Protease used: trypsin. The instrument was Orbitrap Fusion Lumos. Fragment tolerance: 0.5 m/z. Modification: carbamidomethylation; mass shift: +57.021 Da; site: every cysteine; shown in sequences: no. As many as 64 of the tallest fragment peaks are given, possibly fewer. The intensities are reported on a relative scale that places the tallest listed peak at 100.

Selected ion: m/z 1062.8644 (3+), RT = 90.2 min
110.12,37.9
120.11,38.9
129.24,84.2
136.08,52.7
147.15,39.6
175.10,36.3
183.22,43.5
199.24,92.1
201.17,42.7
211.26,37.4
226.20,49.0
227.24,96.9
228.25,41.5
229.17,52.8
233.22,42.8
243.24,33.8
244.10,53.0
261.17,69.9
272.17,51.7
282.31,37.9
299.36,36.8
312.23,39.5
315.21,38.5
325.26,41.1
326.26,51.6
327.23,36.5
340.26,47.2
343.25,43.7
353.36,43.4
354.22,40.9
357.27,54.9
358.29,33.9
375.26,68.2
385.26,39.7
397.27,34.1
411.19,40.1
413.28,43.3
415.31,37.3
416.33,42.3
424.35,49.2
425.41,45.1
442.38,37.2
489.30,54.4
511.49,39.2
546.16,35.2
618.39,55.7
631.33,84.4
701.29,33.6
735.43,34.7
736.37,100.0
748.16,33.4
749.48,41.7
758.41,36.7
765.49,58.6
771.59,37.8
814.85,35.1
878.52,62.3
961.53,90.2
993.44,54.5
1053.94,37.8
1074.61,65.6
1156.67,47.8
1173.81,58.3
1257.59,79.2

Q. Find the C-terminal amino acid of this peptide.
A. Lysine, written K.

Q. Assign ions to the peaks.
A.
- 147.15: y1 +K
- 261.17: y2 +N
- 375.26: y3 +N
- 489.30: y4 +N
- 618.39: y5 +E
- 765.49: y6 +F
- 878.52: y7 +L
- 993.44: y8 +D
- 1156.67: y9 +Y
- 1257.59: y10 +T
- 227.24: b2 +II
- 340.26: b3 +I
- 325.26: b6++ +ATH
- 736.37: b7 +S
- 961.53: b9 +PQ
- 1074.61: b10 +I
- 1173.81: b11 +V
- 758.41: b14++ +NNN
- 243.24: y2-H2O
- 357.27: y3-H2O
- 199.24: a2
- 312.23: a3
- 110.12: imm. H
- 120.11: imm. F
- 136.08: imm. Y

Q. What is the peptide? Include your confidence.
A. IIIATHSPQIVNNNWDITYDLFENNNK (very strong)